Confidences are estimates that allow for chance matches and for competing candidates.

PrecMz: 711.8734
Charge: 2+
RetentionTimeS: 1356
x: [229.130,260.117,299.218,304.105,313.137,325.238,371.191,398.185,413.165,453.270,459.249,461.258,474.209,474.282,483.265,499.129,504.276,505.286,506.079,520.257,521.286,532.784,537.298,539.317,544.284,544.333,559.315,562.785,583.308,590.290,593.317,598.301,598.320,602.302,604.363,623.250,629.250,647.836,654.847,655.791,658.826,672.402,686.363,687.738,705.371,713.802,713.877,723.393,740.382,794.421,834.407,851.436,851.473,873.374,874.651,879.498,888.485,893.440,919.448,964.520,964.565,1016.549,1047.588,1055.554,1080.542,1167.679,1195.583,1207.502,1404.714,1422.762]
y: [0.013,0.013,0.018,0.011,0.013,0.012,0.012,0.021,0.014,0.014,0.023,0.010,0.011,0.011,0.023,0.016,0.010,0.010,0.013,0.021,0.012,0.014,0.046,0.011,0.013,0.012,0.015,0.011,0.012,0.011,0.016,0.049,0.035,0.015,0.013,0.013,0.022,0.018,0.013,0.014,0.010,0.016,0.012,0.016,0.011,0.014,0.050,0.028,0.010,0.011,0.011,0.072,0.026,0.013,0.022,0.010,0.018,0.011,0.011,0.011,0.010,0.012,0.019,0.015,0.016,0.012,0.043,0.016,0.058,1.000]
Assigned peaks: 537.298 -> y4, 794.421 -> y6, 851.436 -> y7, 964.520 -> y8, 562.785 -> y9²⁺, 1195.583 -> y10, 598.301 -> y10²⁺, 647.836 -> y11²⁺, 459.249 -> b4, 1080.542 -> b9, 229.130 -> y2-NH3, 834.407 -> y7-NH3, 1422.762 -> p
Candidate: KVAC[Carbamidomethyl]IGAWH[Carbamidomethyl]PAR - 40%

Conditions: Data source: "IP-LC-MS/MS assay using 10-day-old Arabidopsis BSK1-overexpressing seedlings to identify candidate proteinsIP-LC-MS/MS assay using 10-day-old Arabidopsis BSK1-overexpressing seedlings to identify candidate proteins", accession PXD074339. Sample organism: Arabidopsis thaliana. Peptides were generated by digestion with trypsin. Peptides were fragmented with CID and the spectra were recorded on timsTOF Pro.